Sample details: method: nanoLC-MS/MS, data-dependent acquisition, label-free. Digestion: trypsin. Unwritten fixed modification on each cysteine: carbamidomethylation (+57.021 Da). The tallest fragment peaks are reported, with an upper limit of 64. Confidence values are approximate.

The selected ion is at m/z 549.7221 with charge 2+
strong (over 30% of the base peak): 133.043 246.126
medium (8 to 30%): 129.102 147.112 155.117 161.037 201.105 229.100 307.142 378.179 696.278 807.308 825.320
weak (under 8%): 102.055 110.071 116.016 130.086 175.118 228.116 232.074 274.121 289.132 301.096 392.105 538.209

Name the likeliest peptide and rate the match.
- CIEGTCACK | 99%

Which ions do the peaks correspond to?
y1	147.112
y2	307.142
y3	378.179
y4	538.209
y6	696.278
y7	825.320
b2	274.121
y1-18	129.102
y1-17	130.086
y2-18	289.132
y7-18	807.308
a1	133.043
a2	246.126
CA internal	232.074
CAC internal	392.105
imm(E)	102.055

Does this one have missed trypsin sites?
None were missed.

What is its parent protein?
Complement factor I (Cfi, Q9WUW3), residues 57 to 65.

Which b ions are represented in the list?
b2.

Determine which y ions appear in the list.
y1, y2, y3, y4, y6 and y7.